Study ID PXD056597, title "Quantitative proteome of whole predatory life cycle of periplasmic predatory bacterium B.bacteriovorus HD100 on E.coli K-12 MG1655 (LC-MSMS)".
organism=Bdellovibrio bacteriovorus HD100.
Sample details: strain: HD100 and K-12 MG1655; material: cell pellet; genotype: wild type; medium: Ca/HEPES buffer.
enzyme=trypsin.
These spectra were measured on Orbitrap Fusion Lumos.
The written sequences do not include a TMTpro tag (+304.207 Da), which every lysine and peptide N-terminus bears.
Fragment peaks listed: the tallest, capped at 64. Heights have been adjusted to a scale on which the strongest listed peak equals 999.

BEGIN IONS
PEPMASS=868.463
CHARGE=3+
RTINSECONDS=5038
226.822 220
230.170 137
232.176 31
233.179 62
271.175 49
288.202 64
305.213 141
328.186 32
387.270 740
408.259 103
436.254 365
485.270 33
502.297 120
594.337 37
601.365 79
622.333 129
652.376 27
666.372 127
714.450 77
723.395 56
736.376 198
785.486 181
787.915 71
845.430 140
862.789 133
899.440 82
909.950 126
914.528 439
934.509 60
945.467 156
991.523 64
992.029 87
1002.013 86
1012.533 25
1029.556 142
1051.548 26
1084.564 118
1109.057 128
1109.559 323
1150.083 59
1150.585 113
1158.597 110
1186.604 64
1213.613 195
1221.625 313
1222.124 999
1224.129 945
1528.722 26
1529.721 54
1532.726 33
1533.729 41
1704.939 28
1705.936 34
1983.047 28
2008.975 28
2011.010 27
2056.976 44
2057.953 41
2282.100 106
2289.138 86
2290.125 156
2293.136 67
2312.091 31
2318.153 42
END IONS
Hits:
1) MWNYKNEDEALVDVLR [very strong, 99%]
Formula: C104[13C]14H185N25[15N]4O34S; Theoretical neutral mass: 2602.3711 Da; Explained intensity: 57%; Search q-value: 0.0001; Source protein: Leucine dehydrogenase (Bd2028, Q6MLI1); Organism: Bdellovibrio bacteriovorus; Measured neutral mass: 2602.367 Da; Order taken from the database: L15-R16
Peak labels: 288.202 y2 | 387.270 y3 | 502.297 y4 | 601.365 y5 | 714.450 y6 | 785.486 y7 | 914.528 y8 | 1029.556 y9 | 1158.597 y10 | 1704.939 y12 | 934.509 y13 2+ | 991.523 y14 2+ | 1084.564 y15 2+ | 436.254 b1 | 622.333 b2 | 736.376 b3 | 899.440 b4 | 666.372 b5 2+ | 723.395 b6 2+ | 787.915 b7 2+ | 845.430 b8 2+ | 909.950 b9 2+ | 945.467 b10 2+ | 1002.013 b11 2+ | 1051.548 b12 2+ | 1109.057 b13 2+ | 271.175 y2-NH3 | 485.270 y4-NH3 | 1012.533 y9-NH3 | 1150.083 b14-NH3 2+ | 408.259 a1 | 594.337 a2 | 862.789 parent-NH3 3+ | 328.186 int LVD | 305.213 tag ion | 992.029 y14 2+ isotope | 1109.559 b13 2+ isotope | 1150.585 b14-NH3 2+ isotope | 1705.936 y12 isotope